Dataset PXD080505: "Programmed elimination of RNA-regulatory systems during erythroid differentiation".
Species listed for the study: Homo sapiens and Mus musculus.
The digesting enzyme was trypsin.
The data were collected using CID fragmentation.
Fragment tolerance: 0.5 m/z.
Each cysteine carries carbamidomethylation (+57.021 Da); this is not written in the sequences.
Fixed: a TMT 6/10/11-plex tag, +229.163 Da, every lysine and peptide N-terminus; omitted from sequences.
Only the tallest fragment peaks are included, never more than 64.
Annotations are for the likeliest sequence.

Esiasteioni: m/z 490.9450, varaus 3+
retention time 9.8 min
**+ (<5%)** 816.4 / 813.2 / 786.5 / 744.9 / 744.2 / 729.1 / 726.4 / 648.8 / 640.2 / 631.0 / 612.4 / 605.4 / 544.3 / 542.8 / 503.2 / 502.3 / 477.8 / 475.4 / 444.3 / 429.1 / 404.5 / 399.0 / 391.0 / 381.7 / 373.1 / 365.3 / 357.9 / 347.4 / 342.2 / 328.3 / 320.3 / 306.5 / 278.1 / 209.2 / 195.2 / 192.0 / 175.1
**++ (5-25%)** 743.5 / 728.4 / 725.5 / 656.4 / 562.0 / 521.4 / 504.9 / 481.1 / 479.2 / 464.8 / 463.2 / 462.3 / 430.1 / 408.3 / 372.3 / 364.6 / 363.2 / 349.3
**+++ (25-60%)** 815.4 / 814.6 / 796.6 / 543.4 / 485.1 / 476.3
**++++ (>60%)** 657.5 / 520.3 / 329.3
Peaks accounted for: 520.3 y5; 329.3 y6^2+; 543.4 b3; 485.1 p-H2O^3+; 476.3 b7^2+; 814.6 b6; 796.6 b6-H2O; 408.3 y8^2+ or b6^2+; 656.4 b4; 743.5 b5; 364.6 y7^2+; 463.2 y4; 504.9 b8^2+; 562.0 b9^2+; 725.5 b5-H2O; 728.4 y7; 349.3 y3; 464.8 y9^2+; 544.3 b3 isotope; 726.4 b5-H2O isotope; 605.4 b10^2+; 175.1 y1
Potential peptides:
1. SILISAHGNSSR	0.99
Mods: only the fixed ones
Elemental formula: C59[13C]4H108N19[15N]O20
Error: -1.5 ppm
Backbone bonds with an ion: 9 of 11
Protein: Bisphosphoglycerate mutase (Bpgm, P15327)
Position in protein: 182-193
Taxon: Mus musculus